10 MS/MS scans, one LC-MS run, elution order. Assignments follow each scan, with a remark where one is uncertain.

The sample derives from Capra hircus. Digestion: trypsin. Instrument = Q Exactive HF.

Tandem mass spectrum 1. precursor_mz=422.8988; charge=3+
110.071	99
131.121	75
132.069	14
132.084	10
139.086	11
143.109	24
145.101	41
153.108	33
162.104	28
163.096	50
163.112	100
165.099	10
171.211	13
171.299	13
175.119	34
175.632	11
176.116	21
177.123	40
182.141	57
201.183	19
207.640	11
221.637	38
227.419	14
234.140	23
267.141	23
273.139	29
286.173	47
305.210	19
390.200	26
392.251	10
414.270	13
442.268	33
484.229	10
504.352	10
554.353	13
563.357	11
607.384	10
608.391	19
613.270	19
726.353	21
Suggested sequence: (+304.21)-HVLEGHDR
How sure: fair
Observed mass: 1265.675 Da
Identified fragments:
110.071	99	immonium H
131.121	75	?
132.069	14	?
132.084	10	?
139.086	11	?
143.109	24	?
145.101	41	?
153.108	33	?
162.104	28	?
163.096	50	?
163.112	100	?
165.099	10	?
171.211	13	?
171.299	13	?
175.119	34	y1
175.632	11	?
176.116	21	?
177.123	40	?
182.141	57	?
201.183	19	?
207.640	11	?
221.637	38	b1++
227.419	14	?
234.140	23	?
267.141	23	?
273.139	29	?
286.173	47	?
305.210	19	?
390.200	26	?
392.251	10	?
414.270	13	a1
442.268	33	b1
484.229	10	y4
504.352	10	?
554.353	13	?
563.357	11	?
607.384	10	?
608.391	19	?
613.270	19	y5
726.353	21	y6

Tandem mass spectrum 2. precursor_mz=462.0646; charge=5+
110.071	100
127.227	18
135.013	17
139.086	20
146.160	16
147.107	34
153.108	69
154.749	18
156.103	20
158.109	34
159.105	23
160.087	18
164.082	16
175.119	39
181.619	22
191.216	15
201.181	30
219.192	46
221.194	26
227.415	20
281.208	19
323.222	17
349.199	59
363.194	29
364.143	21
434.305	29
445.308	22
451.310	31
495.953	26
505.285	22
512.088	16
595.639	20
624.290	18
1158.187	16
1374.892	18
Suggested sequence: none found
Observed mass: 2305.287 Da

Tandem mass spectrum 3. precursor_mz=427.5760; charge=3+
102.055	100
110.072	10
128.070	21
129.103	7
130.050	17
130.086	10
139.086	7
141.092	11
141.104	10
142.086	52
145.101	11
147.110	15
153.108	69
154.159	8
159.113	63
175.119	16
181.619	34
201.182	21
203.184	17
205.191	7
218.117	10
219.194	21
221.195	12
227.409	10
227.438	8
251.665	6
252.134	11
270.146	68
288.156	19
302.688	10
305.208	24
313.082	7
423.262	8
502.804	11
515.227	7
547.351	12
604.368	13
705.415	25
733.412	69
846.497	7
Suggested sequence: no peptide assigned
Observed mass: 1279.706 Da

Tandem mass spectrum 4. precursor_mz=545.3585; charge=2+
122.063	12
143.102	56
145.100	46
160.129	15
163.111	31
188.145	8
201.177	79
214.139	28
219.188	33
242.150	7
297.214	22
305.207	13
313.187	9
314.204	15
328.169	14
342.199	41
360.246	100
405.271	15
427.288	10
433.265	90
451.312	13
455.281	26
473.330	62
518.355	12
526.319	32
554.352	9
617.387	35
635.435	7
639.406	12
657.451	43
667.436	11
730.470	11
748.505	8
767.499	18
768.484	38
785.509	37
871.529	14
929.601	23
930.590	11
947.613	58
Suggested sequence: no peptide assigned
Observed mass: 1088.702 Da

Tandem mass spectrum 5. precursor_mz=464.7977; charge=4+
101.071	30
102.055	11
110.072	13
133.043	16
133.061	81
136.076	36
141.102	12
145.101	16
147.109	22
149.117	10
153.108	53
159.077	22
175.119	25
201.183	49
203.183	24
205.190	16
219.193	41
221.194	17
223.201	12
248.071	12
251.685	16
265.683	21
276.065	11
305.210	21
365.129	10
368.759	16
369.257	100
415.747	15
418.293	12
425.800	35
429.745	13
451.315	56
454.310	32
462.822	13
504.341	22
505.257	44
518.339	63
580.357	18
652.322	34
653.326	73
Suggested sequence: (+304.21)-K(+304.21)LGQLQEK(+304.21)
How sure: good
Mods: an iTRAQ 8-plex tag on the N-terminus, an iTRAQ 8-plex tag on K1 and an iTRAQ 8-plex tag on K8; Elemental formula: C62[13C]21H146N21[15N]3O22; Intensity explained: 32%; Source protein: Golgin A2 (GOLGA2, A0A452DW36); Residues: 616-623; Observed mass: 1855.162 Da
Identified fragments:
101.071	30	immonium Q
102.055	11	immonium E
110.072	13	?
133.043	16	?
133.061	81	?
136.076	36	?
141.102	12	?
145.101	16	?
147.109	22	?
149.117	10	?
153.108	53	?
159.077	22	?
175.119	25	?
201.183	49	?
203.183	24	?
205.190	16	?
219.193	41	?
221.194	17	?
223.201	12	?
248.071	12	?
251.685	16	?
265.683	21	?
276.065	11	?
305.210	21	tag ion
365.129	10	?
368.759	16	?
369.257	100	b1++
415.747	15	?
418.293	12	?
425.800	35	b2++
429.745	13	?
451.315	56	y1
454.310	32	b3++
462.822	13	?
504.341	22	?
505.257	44	?
518.339	63	b4++
580.357	18	y2
652.322	34	?
653.326	73	?

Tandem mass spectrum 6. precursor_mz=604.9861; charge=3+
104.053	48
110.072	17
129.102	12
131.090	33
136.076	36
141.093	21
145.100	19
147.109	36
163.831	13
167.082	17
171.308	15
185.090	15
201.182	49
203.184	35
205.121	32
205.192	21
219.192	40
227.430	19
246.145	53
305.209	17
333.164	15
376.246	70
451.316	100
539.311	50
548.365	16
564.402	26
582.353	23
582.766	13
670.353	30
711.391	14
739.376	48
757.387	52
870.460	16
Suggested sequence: (+304.21)-AYMSIMTEMK(+304.21)
How sure: firm
Mods: an iTRAQ 8-plex tag on the N-terminus and an iTRAQ 8-plex tag on K10; Elemental formula: C65[13C]14H133N17[15N]2O22S3; Intensity explained: 49%; Observed mass: 1811.936 Da
Identified fragments:
104.053	48	immonium M
110.072	17	?
129.102	12	?
131.090	33	?
136.076	36	immonium Y
141.093	21	?
145.100	19	?
147.109	36	?
163.831	13	?
167.082	17	?
171.308	15	?
185.090	15	?
201.182	49	?
203.184	35	?
205.121	32	?
205.192	21	?
219.192	40	?
227.430	19	?
246.145	53	?
305.209	17	tag ion
333.164	15	?
376.246	70	b1
451.316	100	y1
539.311	50	b2
548.365	16	?
564.402	26	?
582.353	23	y2
582.766	13	?
670.353	30	b3
711.391	14	y3
739.376	48	b4-H2O
757.387	52	b4
870.460	16	b5

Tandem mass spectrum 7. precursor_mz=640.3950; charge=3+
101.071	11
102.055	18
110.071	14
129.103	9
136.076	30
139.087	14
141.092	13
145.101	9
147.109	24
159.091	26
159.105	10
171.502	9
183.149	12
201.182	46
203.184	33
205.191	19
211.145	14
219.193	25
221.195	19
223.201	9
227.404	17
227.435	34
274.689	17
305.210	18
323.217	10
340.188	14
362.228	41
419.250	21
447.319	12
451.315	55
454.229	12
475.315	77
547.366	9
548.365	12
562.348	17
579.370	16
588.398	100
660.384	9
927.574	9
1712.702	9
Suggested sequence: (+304.21)-GIIPLENLSVQK(+304.21)
How sure: good
Mods: an iTRAQ 8-plex tag on the N-terminus and an iTRAQ 8-plex tag on K12; Elemental formula: C73[13C]14H151N21[15N]2O24; Intensity explained: 44%; Observed mass: 1918.163 Da
Identified fragments:
101.071	11	immonium Q
102.055	18	immonium E
110.071	14	?
129.103	9	?
136.076	30	?
139.087	14	?
141.092	13	?
145.101	9	?
147.109	24	?
159.091	26	?
159.105	10	?
171.502	9	?
183.149	12	?
201.182	46	?
203.184	33	?
205.191	19	?
211.145	14	?
219.193	25	?
221.195	19	?
223.201	9	?
227.404	17	?
227.435	34	?
274.689	17	?
305.210	18	tag ion
323.217	10	?
340.188	14	?
362.228	41	b1
419.250	21	?
447.319	12	a2
451.315	55	y1
454.229	12	internal-PLEN
475.315	77	b2
547.366	9	?
548.365	12	?
562.348	17	y2-NH3
579.370	16	y2
588.398	100	b3
660.384	9	?
927.574	9	b6
1712.702	9	?

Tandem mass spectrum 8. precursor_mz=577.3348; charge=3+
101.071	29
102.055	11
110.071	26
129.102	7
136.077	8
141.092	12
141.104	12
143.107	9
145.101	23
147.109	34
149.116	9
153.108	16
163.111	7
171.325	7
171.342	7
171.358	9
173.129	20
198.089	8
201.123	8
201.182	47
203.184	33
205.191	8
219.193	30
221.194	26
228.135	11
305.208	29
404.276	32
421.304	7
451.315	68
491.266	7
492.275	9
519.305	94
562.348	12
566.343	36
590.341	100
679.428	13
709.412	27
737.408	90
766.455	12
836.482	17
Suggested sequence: (+304.21)-VDAFVQSLDK(+304.21)
How sure: firm
Mods: an iTRAQ 8-plex tag on the N-terminus and an iTRAQ 8-plex tag on K10; Elemental formula: C64[13C]14H128N18[15N]2O23; Intensity explained: 59%; Observed mass: 1728.983 Da
Identified fragments:
101.071	29	immonium Q
102.055	11	?
110.071	26	?
129.102	7	?
136.077	8	?
141.092	12	?
141.104	12	?
143.107	9	?
145.101	23	?
147.109	34	?
149.116	9	?
153.108	16	?
163.111	7	?
171.325	7	?
171.342	7	?
171.358	9	?
173.129	20	internal-SL-CO
198.089	8	?
201.123	8	internal-SL
201.182	47	?
203.184	33	?
205.191	8	?
219.193	30	?
221.194	26	?
228.135	11	internal-VQ
305.208	29	?
404.276	32	b1
421.304	7	?
451.315	68	y1
491.266	7	?
492.275	9	?
519.305	94	b2
562.348	12	a3
566.343	36	y2
590.341	100	b3
679.428	13	y3
709.412	27	a4
737.408	90	b4
766.455	12	y4
836.482	17	b5

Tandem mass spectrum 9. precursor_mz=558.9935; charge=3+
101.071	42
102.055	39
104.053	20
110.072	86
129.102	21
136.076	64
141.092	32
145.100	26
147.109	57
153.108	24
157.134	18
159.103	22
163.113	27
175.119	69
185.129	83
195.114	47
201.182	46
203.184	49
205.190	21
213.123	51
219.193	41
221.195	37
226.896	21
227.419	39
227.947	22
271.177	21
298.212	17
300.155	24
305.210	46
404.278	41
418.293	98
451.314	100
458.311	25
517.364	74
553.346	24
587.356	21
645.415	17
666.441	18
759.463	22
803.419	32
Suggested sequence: (+304.21)-LVQNLSEEGLLR
How sure: good
Mods: an iTRAQ 8-plex tag on the N-terminus; Elemental formula: C66[13C]7H127N20[15N]O23; Intensity explained: 33%; Observed mass: 1673.959 Da
Identified fragments:
101.071	42	immonium Q
102.055	39	immonium E
104.053	20	?
110.072	86	?
129.102	21	?
136.076	64	?
141.092	32	?
145.100	26	?
147.109	57	?
153.108	24	?
157.134	18	?
159.103	22	?
163.113	27	?
175.119	69	y1
185.129	83	?
195.114	47	?
201.182	46	?
203.184	49	?
205.190	21	?
213.123	51	?
219.193	41	?
221.195	37	?
226.896	21	?
227.419	39	?
227.947	22	?
271.177	21	y2-NH3
298.212	17	?
300.155	24	internal-EGL
305.210	46	tag ion
404.278	41	?
418.293	98	b1
451.314	100	?
458.311	25	y4
517.364	74	b2
553.346	24	?
587.356	21	y5
645.415	17	b3
666.441	18	?
759.463	22	b4
803.419	32	y7

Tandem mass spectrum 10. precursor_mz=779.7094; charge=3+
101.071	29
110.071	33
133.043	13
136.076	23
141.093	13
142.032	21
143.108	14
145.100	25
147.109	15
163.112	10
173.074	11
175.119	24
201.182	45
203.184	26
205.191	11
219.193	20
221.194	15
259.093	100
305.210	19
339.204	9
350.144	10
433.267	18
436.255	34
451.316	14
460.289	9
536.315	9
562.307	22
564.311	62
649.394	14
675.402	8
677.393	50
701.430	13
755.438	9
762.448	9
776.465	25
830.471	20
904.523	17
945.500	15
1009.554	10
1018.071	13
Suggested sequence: unknown
Observed mass: 2336.106 Da